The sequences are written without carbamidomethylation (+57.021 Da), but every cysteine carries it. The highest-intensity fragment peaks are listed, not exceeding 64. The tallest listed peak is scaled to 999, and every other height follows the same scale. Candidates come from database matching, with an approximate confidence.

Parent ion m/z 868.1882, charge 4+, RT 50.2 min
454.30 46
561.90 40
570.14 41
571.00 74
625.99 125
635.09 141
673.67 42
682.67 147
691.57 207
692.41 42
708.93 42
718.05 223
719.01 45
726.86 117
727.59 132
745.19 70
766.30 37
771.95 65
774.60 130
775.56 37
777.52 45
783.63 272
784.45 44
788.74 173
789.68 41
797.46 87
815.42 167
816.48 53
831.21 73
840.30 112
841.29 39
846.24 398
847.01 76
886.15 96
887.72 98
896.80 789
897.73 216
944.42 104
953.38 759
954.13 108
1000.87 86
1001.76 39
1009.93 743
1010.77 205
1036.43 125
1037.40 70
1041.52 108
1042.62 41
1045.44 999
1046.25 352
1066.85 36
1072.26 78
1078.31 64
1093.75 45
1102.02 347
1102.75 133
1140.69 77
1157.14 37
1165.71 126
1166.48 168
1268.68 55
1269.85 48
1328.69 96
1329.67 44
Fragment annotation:
y13²⁺: 788.74
y14²⁺ +D: 846.24
y15²⁺ +T: 896.80
y16²⁺ +L: 953.38
y17²⁺ +I: 1009.93
y18²⁺ +A: 1045.44
y19²⁺ +I: 1102.02
y20²⁺ +Q: 1165.71
y23²⁺ +PEV: 1328.69
y23³⁺: 886.15
b5: 570.14
b8 +TGS: 815.42
b10 +PE: 1041.52
b12 +VQ: 1268.68
b12²⁺: 635.09
b14²⁺ +IA: 726.86
b15²⁺ +I: 783.63
b16²⁺ +L: 840.30
b8 M+1: 816.48
b10 M+1: 1042.62
b12 M+1: 1269.85
Proposed peptide: THESDTGSPEVQIAILTDSINNLNEHLRTHK [highly likely]
Modifications: none; Elemental formula: C146H237N45O53; Bond coverage: 11 of 30; Source protein: Small ribosomal subunit protein uS15 (rpsO, P21473); Protein positions: 17-47; Organism: Bacillus subtilis

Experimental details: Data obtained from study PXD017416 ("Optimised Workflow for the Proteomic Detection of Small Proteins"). Origin (species): Bacillus subtilis subsp. subtilis str. 168. Experimental condition: strain: 168 trp+; material: cells (intracellular proteins); extract: Lys-C digest; method: LTQ Orbitrap Elite, CID. MS/MS fragmentation: CID. Fragments were measured at unit resolution, so match them within 0.5 m/z.